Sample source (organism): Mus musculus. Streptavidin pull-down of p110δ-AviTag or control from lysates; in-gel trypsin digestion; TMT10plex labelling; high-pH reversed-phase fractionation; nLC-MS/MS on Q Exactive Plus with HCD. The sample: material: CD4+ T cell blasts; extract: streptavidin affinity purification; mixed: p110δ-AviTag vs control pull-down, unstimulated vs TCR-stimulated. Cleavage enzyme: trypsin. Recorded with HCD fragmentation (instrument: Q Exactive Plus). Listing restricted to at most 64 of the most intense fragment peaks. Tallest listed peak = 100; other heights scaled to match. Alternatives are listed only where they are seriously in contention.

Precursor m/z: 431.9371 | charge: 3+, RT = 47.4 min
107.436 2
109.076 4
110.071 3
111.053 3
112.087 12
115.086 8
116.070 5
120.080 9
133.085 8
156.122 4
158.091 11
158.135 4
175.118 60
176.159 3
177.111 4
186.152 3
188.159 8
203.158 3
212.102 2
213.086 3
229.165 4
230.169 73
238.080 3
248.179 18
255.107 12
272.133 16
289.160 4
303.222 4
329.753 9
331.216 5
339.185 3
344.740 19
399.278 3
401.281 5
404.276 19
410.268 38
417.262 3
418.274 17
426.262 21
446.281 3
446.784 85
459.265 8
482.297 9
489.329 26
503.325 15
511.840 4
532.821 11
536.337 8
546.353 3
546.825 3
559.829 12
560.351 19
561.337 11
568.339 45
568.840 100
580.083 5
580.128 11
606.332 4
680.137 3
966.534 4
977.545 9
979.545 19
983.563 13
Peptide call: (+229.16)-TK(+229.16)FGINR, secure, 99%
Modified residues: a TMT 6/10/11-plex tag on the N-terminus and a TMT 6/10/11-plex tag on K2
Monoisotopic mass: 1292.7971 Da
Precursor error: -5.8 ppm
Share of listed intensity explained: 45%
Cleavages seen: 6 of 6
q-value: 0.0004
Neutral mass: 1292.789 Da
Stretches of unproven order: none
Fragment annotation: b4++ (446.784) | intact tag (230.169) | y1 (175.118) | precursor-NH3+++ (426.262) | b6++ (560.351) | b2++ (344.740) | b3++ (418.274) | y2-NH3 (272.133) | b5++ (503.325) | imm R-NH3 (112.087) | y1-NH3 (158.091) | y6++ (482.297) | imm F (120.080) | y4 (459.265) | b1 (331.216) | y5 (606.332) | a1 (303.222) | y2 (289.160)